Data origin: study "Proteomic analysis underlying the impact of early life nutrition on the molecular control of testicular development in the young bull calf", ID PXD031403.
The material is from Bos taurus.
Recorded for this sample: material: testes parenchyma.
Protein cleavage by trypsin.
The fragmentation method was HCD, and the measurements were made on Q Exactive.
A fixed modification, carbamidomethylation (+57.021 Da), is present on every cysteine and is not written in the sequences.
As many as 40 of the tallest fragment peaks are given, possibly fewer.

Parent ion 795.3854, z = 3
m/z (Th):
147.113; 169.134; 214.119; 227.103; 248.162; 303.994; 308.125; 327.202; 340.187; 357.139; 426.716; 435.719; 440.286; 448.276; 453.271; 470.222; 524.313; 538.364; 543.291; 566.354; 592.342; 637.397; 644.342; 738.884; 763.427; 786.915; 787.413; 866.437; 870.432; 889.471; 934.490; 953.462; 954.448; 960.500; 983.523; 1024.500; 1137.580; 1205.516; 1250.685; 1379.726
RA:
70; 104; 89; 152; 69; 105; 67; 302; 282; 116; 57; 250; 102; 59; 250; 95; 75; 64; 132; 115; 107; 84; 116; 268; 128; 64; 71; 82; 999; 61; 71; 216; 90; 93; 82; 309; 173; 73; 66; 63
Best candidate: EGASSWASDGSLGPVLPETPSSPR
P(correct): 60%
Fragment ions: y8 = 870.432, int(LPE) = 340.187, y15-NH3^2 = 738.884, y8^2 = 435.719, y5 = 543.291, y6 = 644.342, y9 = 983.523, b13 = 1205.516, y8-H2O^2 = 426.716